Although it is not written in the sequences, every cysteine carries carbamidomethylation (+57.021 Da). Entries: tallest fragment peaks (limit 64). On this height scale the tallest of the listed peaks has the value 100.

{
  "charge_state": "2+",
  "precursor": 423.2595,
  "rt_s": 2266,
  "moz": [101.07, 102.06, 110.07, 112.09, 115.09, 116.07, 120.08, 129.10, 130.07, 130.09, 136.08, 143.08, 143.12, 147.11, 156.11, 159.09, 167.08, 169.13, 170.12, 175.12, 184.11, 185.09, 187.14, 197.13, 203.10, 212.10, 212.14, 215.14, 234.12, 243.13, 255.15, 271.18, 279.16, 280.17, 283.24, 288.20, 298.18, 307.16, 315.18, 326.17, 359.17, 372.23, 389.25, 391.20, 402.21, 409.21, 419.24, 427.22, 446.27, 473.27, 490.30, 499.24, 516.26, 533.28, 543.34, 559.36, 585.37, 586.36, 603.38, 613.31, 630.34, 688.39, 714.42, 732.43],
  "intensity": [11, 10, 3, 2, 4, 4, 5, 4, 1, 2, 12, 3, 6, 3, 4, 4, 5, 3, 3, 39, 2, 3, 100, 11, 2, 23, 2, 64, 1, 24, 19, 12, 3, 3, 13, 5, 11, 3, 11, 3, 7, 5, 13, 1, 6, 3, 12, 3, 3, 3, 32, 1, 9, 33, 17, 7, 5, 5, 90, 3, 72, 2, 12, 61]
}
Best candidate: IELTTIR
Match confidence: almost certain, 99%
Next best: none
PTMs: none; Elemental formula: C37H68N10O12; Theoretical neutral mass: 844.5018 Da; Mass error: +3.1 ppm; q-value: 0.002; From protein: Uncharacterized protein (HMPREF9195_01999, A0AA87TE66); Protein positions: 432-438; Measured neutral mass: 844.504 Da
Ion assignments:
mz,ion
102.06,imm E
112.09,imm R-NH3
175.12,y1
185.09,int. TT-H2O
203.10,int. TT
215.14,a2
243.13,b2
271.18,y2-NH3
288.20,y2
372.23,y3-NH3
389.25,y3
473.27,y4-NH3
490.30,y4
585.37,y5-H2O
586.36,y5-NH3
603.38,y5
714.42,y6-H2O
732.43,y6

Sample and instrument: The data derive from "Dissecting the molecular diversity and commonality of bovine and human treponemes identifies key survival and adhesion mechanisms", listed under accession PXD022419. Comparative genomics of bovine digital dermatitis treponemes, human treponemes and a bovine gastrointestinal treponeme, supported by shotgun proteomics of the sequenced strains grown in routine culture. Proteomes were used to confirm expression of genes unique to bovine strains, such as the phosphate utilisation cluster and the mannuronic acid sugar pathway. The protein sample was treated with trypsin for digestion. MS instrument: Q Exactive.